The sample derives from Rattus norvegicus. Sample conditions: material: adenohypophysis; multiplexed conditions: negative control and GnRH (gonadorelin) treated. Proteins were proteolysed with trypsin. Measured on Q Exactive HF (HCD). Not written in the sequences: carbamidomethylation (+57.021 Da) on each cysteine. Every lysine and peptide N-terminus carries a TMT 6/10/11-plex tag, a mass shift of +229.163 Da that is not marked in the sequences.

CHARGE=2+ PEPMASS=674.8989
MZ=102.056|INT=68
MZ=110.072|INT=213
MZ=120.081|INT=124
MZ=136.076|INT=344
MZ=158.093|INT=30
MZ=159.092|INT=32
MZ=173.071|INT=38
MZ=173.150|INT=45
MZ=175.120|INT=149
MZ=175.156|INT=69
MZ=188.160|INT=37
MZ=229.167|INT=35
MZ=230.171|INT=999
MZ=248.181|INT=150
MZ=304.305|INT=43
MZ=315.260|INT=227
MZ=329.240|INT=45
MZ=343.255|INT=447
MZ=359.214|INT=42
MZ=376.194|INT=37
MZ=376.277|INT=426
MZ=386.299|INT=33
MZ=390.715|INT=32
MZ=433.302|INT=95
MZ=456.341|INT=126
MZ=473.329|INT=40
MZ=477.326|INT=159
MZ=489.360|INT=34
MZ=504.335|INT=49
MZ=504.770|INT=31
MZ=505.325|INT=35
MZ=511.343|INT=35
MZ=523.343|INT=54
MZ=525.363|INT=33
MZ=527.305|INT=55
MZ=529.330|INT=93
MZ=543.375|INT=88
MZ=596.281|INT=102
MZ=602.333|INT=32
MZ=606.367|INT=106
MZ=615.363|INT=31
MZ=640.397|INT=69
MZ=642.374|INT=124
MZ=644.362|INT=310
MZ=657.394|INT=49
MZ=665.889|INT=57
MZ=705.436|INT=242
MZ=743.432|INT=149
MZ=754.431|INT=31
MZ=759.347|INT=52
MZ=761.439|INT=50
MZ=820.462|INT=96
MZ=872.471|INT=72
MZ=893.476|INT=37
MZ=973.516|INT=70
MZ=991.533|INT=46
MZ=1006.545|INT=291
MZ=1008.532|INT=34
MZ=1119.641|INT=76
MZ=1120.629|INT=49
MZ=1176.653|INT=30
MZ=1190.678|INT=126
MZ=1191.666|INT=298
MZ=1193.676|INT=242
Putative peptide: IWDVETK
Estimated confidence: very high
Modified residues: only the fixed ones | Theoretical neutral mass: 1347.7804 Da | Precursor mass error: +2.1 ppm | Species: Rattus norvegicus | Observed mass: 1347.783 Da | Residues the ladder does not order: none
Fragment assignments: 102.056 immonium E, 159.092 immonium W, 230.171 tag ion, 315.260 a1, 343.255 b1, 376.277 y1, 477.326 y2, 529.330 b2, 606.367 y3, 644.362 b3, 665.889 precursor-H2O^2+, 705.436 y4, 743.432 b4, 820.462 y5, 872.471 b5, 973.516 b6, 1006.545 y6